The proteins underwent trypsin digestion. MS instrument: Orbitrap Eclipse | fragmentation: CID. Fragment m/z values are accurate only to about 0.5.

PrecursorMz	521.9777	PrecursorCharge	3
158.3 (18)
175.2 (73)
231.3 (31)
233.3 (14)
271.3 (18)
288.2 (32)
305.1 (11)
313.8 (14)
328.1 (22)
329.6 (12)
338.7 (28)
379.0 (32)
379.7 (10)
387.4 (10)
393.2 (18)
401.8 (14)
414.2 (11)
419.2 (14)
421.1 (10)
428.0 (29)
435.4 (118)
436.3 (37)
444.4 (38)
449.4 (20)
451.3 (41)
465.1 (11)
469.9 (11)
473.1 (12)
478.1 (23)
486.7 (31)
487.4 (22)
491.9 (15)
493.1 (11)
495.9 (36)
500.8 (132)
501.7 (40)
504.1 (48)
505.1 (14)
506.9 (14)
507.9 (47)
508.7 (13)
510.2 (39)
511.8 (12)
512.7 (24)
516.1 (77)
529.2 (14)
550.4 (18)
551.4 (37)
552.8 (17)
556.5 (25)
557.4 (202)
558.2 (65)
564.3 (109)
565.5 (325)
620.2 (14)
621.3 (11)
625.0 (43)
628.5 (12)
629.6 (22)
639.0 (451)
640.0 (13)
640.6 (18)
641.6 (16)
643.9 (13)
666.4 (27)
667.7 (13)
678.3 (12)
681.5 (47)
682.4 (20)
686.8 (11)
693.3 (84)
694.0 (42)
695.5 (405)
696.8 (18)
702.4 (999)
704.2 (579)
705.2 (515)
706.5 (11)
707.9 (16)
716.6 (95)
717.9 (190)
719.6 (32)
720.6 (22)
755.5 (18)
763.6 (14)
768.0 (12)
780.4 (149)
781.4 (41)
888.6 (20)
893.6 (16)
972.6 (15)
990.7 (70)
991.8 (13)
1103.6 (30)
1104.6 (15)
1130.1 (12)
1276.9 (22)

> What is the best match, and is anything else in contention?
  [TMTpro]-RIPLSEEFLR (0.99)

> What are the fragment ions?
y_1 175.2; b_1^2 231.3; y_2 288.2; y_3 435.4; y_8^2 495.9; b_6^2 500.8; precursor-H2O^3 516.1; b_2-NH3 557.4; b_2-NH3 13C 558.2; y_4 564.3; b_7^2 565.5; b_8^2 639.0; y_5 693.3; b_9^2 695.5; y_6 780.4; y_6 13C 781.4; y_8 990.7; y_8 13C 991.8; y_9 1103.6; y_9 13C 1104.6; b_8 1276.9

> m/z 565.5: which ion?
That peak, m/z 565.5, is b_7^2: the first 7 residues (RIPLSEE), charge 2+.

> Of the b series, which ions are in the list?
b1, b6, b7, b8 and b9.